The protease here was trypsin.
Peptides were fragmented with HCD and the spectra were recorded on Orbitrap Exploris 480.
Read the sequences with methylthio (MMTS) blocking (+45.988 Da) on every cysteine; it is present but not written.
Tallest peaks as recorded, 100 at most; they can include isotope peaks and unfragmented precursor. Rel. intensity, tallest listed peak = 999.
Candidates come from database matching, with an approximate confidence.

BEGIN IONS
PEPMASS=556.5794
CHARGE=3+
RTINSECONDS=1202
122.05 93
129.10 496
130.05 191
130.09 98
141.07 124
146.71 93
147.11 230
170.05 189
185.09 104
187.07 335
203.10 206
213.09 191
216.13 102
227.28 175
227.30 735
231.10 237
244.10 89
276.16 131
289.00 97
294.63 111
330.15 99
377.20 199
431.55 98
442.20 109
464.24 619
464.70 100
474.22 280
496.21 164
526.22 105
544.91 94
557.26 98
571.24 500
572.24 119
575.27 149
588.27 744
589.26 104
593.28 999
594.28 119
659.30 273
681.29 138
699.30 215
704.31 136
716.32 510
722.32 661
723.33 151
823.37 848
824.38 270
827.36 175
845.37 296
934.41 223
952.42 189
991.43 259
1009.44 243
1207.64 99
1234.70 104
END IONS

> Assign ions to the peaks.
y1 +K 147.11; y2 +E 276.16; y3 +T 377.20; y4 +S 464.24; y5 +E 593.28; y6 +E 722.32; y7 +T 823.37; y8 +E 952.42; y9 +G 1009.44; b2 +KS 216.13; b4 +EE 474.22; b5 +N 588.27; b5(2+) 294.63; b6 +A 659.30; b6(2+) 330.15; b7 +G 716.32; b8 +E 845.37; y1-18 129.10; y1-17 130.09; y5-18 575.27; y6-18 704.31; y8-18 934.41; y9-18 991.43; y9-18(2+) 496.21; b5-17 571.24; b7-17 699.30; b8-18 827.36; b9-18(2+) 464.70; internal GE 187.07; internal ET-28 203.10; internal ET-18 213.09; internal ET 231.10; internal EN 244.10; b5-17 isotope 572.24; y5 isotope 594.28; y6 isotope 723.33; y7 isotope 824.38

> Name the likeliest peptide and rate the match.
KSEENAGETEESTEK [99%]

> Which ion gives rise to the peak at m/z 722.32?
The ion y6 gives the peak at m/z 722.32; it corresponds to the last 6 residues (EESTEK), charge 1+.

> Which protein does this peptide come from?
Probable methyltransferase PMT24 (At1g29470, Q6NPR7), residues 182 to 196; the same sequence is also encoded elsewhere (other genes: 3).

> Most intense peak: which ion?
The ion at m/z 593.28 is y5, corresponding to the last 5 residues (ESTEK), charge 1+.

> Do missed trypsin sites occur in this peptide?
1 (after K1).